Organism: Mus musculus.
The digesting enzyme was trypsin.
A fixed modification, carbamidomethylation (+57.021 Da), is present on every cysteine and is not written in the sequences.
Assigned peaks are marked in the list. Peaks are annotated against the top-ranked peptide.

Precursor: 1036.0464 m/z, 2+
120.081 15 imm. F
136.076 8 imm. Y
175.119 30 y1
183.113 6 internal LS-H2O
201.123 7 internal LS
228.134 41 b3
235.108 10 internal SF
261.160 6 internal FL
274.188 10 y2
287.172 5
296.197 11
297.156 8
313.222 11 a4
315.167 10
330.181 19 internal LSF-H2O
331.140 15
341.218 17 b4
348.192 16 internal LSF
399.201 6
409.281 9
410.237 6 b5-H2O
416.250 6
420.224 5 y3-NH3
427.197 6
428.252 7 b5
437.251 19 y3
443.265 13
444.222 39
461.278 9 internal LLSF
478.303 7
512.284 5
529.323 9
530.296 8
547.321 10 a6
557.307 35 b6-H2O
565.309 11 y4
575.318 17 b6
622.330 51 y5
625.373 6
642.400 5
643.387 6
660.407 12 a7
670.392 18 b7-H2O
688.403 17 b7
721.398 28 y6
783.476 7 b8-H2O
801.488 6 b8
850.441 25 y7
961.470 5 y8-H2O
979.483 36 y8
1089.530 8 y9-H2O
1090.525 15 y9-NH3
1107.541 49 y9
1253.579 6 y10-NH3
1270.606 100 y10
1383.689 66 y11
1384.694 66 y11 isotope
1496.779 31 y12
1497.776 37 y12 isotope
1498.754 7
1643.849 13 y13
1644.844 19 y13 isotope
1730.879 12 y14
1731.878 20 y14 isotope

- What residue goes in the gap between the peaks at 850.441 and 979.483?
  The gap comes to 129.042. The residue that fits is glutamate (E), residue mass 129.043.

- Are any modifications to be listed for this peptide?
  No modification to report.

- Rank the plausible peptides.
    GGLLSFLLYQEEVGQYVR [near certain, 99%]